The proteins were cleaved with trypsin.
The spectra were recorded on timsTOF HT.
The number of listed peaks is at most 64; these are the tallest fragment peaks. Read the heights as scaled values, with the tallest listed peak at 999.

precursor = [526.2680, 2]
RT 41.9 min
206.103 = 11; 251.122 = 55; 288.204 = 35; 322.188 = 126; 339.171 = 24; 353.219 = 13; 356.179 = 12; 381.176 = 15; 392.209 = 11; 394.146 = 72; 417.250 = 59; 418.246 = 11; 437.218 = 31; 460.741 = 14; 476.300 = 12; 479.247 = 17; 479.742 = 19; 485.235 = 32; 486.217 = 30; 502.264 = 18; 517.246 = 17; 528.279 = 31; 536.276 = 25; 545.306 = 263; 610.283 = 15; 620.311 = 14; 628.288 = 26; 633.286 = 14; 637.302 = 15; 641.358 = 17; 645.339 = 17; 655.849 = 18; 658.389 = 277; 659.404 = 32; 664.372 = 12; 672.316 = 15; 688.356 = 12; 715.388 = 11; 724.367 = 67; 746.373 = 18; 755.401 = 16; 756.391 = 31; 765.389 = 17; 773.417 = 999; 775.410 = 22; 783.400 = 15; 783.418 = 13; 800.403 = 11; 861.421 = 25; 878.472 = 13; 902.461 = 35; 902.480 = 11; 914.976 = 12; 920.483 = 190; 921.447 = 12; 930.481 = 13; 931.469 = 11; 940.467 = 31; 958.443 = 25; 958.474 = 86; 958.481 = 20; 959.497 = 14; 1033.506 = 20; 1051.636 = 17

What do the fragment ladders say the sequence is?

Neutral mass 1050.521 Da (precursor m/z 526.2680, 2+).

y ladder (C-terminus first), start = water + proton (19.018):
y2 288.204: +269.186 = possibly L/I + R
y3 417.250: +129.046 = E
y4 545.306: +128.056 = Q
y5 658.389: +113.083 = L/I
y6 773.417: +115.028 = D
y7 920.483: +147.066 = F
End of the y ladder to MH+: 131.05 = M

These singly charged ions give only part of the sequence: MFDLQE[269.186]. Any L could be I.

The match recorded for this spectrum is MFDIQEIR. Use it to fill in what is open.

269.186 = IR (calculated 269.185)
Total: 1050.517 Da calculated, 1050.521 Da from the precursor.

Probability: 99%
Assignments: 288.20 y2, 417.25 y3, 545.31 y4, 658.39 y5, 773.42 y6, 920.48 y7, 460.74 y7^2, 394.15 b3, 528.28 y4-NH3, 641.36 y5-NH3, 755.40 y6-H2O, 756.39 y6-NH3, 902.48 y7-H2O, 251.12 a2, 486.22 int DIQE